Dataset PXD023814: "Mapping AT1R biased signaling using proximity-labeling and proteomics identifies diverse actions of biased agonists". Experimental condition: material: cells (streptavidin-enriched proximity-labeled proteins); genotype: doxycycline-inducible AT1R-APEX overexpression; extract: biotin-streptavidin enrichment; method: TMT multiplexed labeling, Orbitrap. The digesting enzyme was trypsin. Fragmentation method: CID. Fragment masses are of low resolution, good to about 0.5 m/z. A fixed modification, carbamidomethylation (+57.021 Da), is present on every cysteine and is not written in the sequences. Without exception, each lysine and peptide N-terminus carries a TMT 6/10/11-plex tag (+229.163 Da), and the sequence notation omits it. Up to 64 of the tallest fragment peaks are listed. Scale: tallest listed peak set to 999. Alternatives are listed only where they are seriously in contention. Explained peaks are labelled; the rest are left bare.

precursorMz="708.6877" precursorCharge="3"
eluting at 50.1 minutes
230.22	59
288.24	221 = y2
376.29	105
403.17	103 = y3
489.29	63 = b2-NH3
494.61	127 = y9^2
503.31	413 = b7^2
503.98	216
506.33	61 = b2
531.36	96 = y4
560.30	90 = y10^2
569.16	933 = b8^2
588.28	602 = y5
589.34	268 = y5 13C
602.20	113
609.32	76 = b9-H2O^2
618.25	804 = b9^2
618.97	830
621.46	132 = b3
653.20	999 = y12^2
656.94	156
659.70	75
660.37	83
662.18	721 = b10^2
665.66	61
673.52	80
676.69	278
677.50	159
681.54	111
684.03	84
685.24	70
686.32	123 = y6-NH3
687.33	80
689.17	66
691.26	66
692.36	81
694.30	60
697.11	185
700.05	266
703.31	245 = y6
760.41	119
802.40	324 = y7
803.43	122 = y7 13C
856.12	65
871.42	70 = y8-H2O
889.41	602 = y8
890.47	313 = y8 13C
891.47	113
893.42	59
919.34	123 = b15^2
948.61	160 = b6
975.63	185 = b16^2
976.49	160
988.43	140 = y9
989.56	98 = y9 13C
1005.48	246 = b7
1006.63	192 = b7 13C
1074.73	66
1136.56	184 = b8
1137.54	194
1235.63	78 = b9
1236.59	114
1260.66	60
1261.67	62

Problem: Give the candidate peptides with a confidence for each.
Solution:
  LYDPTEGMVSVDGQDIR: 0.99

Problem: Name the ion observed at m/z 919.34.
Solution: m/z 919.34 is labelled b15^2, which refers to the first 15 residues (LYDPTEGMVSVDGQD), charge 2+.